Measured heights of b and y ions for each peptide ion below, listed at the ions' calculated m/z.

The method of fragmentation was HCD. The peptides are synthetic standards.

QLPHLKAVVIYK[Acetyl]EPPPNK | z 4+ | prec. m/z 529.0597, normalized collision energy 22
147.1128, 20 [y(1)]
228.1343, 10 [y(4)++]
242.1499, 50 [b(2)]
276.6606, 450 [y(5)++]
358.2085, 40 [y(3)]
426.2347, 70 [y(7)++]
455.2613, 130 [y(4)]
478.2940, 250 [b(12)+++]
493.8109, 30 [b(9)++]
507.7664, 90 [y(8)++]
521.3082, 210 [b(13)+++]
550.3530, 180 [b(10)++]
552.3140, 1000 [y(5)]
553.6591, 30 [b(14)+++]
624.6962, 40 [y(16)+++]
631.8846, 310 [b(11)++]
681.3566, 230 [y(6)]
716.9374, 200 [b(12)++]
717.4406, 110 [b(6)]
781.4587, 190 [b(13)++]
851.4622, 40 [y(7)]
986.6146, 20 [b(9)]

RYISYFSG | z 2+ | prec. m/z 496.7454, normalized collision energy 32
163.0713, 540 [y(2)]
310.1397, 30 [y(3)]
320.1717, 20 [b(2)]
433.2558, 50 [b(3)]
459.2294, 20 [b(7)++]
520.2878, 240 [b(4)]
683.3511, 1000 [b(5)]
830.4196, 510 [b(6)]

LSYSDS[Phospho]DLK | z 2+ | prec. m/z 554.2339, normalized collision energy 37
147.1128, 950 [y(1)]
201.1234, 520 [b(2)]
260.1969, 1000 [y(2)]
375.2238, 180 [y(3)]
451.2187, 60 [b(4)]
542.2222, 50 [y(4)]
744.2811, 270 [y(6)]
907.3445, 80 [y(7)]
994.3765, 130 [y(8)]

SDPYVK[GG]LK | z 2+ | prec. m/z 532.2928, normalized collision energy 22
147.1128, 10 [y(1)]
203.0663, 70 [b(2)]
300.1190, 10 [b(3)]
431.2633, 1000 [y(6)++]
463.1823, 10 [b(4)]
488.7767, 30 [y(7)++]
502.3347, 40 [y(3)]
562.2507, 20 [b(5)]
601.4032, 30 [y(4)]
764.4665, 30 [y(5)]
861.5193, 140 [y(6)]

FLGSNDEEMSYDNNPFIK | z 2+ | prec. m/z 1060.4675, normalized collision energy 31
147.1128, 170 [y(1)]
260.1969, 260 [y(2)]
261.1598, 320 [b(2)]
318.1812, 150 [b(3)]
405.2133, 40 [b(4)]
407.2653, 60 [y(3)]
504.3181, 1000 [y(4)]
519.2562, 40 [b(5)]
618.3610, 160 [y(5)]
634.2831, 20 [b(6)]
732.4039, 290 [y(6)]
847.4308, 310 [y(7)]
892.3683, 30 [b(8)]
1010.4942, 350 [y(8)]
1023.4088, 30 [b(9)]
1097.5262, 730 [y(9)]
1228.5667, 570 [y(10)]
1357.6093, 350 [y(11)]
1486.6519, 190 [y(12)]
1601.6788, 140 [y(13)]
1715.7218, 80 [y(14)]
1859.7753, 80 [y(16)]
1860.7382, 60 [b(16)]

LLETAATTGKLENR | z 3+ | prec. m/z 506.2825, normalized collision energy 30
175.1190, 60 [y(1)]
227.1754, 210 [b(2)]
289.1619, 100 [y(2)]
356.2180, 30 [b(3)]
358.7061, 20 [y(6)++]
409.2299, 50 [y(7)++]
418.2045, 50 [y(3)]
459.7538, 110 [y(8)++]
495.2724, 170 [y(9)++]
530.7909, 250 [y(10)++]
531.2885, 430 [y(4)]
581.3148, 460 [y(11)++]
645.8361, 1000 [y(12)++]
659.3835, 40 [y(5)]
702.3781, 310 [y(13)++]
716.4050, 170 [y(6)]
817.4526, 210 [y(7)]
918.5003, 190 [y(8)]
989.5374, 120 [y(9)]
1060.5746, 60 [y(10)]
1161.6222, 20 [y(11)]